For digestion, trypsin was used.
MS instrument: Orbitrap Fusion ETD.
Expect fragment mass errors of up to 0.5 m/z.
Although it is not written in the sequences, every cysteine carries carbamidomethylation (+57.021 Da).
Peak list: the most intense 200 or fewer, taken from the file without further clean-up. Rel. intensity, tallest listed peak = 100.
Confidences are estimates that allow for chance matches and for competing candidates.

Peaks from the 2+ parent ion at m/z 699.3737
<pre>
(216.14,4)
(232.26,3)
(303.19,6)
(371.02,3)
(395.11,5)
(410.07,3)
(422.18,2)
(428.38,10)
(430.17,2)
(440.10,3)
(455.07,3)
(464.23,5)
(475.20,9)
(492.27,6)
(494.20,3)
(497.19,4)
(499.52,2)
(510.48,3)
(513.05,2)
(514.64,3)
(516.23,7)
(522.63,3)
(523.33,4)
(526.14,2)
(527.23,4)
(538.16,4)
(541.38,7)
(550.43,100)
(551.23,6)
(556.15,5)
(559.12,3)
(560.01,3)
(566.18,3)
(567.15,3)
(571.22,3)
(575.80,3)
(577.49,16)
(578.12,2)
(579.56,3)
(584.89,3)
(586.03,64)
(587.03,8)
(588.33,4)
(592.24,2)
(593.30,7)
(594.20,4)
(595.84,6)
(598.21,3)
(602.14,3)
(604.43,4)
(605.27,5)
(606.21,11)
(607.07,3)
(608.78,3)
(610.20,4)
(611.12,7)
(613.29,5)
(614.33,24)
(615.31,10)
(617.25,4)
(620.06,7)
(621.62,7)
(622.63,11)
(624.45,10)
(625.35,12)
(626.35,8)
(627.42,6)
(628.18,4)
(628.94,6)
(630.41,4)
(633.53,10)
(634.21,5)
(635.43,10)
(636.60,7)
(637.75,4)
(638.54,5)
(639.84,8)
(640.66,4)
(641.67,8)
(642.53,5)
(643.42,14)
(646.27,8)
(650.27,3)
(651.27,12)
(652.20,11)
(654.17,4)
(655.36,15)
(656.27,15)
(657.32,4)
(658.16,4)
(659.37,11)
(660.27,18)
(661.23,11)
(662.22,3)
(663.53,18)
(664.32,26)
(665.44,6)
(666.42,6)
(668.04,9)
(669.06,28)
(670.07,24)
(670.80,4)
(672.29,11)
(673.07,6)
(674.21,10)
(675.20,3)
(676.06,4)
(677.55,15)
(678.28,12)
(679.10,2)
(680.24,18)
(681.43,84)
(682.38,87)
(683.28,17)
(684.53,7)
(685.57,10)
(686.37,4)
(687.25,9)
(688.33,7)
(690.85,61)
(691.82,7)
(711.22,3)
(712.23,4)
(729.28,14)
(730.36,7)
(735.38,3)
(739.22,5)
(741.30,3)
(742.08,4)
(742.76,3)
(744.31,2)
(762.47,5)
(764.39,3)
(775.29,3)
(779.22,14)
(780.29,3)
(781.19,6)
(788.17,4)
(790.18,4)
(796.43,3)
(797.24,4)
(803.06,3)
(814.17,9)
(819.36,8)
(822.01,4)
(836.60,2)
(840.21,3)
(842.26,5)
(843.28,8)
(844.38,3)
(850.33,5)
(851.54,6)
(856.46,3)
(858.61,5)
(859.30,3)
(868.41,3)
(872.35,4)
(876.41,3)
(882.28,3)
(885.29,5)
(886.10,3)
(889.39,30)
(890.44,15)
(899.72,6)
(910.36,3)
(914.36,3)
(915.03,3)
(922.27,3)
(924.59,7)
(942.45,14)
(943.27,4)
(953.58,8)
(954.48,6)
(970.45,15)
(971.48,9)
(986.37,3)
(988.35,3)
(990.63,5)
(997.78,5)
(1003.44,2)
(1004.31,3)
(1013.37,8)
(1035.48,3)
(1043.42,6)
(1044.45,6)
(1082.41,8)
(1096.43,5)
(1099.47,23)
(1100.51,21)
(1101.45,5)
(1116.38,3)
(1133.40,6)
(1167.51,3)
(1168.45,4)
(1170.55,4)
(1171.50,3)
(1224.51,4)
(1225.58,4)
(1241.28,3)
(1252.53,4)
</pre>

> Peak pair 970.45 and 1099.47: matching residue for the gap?
A difference of 129.02 is observed; it matches glutamate (E), residue mass 129.04.

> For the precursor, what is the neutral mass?
1396.733 Da = 2 × (m/z − 1.00728).

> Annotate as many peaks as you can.
y6 at 729.28; y8 +QL at 970.45; y9 +E at 1099.47; y9^2 at 550.43; y10^2 +K at 614.33; b4 at 428.38; b5 +Q at 556.15; y9-NH3 at 1082.41; b6-H2O at 651.27; y6 iso1 at 730.36; y8 iso1 at 971.48

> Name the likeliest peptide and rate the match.
  GLKEQLSEQTHK, probability 99%

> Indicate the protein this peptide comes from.
Uveal autoantigen with coiled-coil domains and ankyrin repeats (Uaca, Q8CGB3), residues 1006 to 1017.

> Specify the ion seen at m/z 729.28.
You are looking at y6 at m/z 729.28, which corresponds to the last 6 residues (SEQTHK), charge 1+.